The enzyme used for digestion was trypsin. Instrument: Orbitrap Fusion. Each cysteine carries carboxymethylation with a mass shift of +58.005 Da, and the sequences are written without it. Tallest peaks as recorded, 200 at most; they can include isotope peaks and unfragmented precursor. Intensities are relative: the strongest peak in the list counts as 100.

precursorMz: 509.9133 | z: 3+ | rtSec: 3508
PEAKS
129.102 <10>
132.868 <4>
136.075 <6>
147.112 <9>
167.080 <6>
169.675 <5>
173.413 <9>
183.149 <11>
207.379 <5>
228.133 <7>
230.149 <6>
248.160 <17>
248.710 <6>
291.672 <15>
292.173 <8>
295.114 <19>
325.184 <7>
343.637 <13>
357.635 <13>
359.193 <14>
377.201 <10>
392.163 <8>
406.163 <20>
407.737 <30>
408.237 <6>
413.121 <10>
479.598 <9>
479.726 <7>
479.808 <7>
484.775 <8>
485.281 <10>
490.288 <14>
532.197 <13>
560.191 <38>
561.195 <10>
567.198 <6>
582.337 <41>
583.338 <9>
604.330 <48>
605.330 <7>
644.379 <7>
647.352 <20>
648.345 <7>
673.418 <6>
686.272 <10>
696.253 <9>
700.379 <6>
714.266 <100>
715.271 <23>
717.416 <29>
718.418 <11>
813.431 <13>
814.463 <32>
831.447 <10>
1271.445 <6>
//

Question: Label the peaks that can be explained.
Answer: 147.112 y1 +K, 248.160 y2 +T, 377.201 y3 +E, 490.288 y4 +I, 604.330 y5 +N, 717.416 y6 +L, 814.463 y7 +P, 407.737 y7^2, 484.775 y9^2 +PG, 413.121 b4, 560.191 b5 +F, 714.266 b7 +PG, 357.635 b7^2, 406.163 b8^2 +P, 129.102 y1-18, 230.149 y2-18, 359.193 y3-18, 700.379 y6-17, 696.253 b7-18, 532.197 a5, 686.272 a7, 228.133 LN internal, 325.184 PLN internal, 408.237 y7^2 13C, 561.195 b5 13C, 605.330 y5 13C, 715.271 b7 13C, 718.418 y6 13C

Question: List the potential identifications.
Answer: CGHGFPGPLNIETK
Chance of being right: 0.99
Not ruled out: nothing close

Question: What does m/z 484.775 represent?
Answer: It is y9^2 at m/z 484.775: the last 9 residues (PGPLNIETK), charge 2+.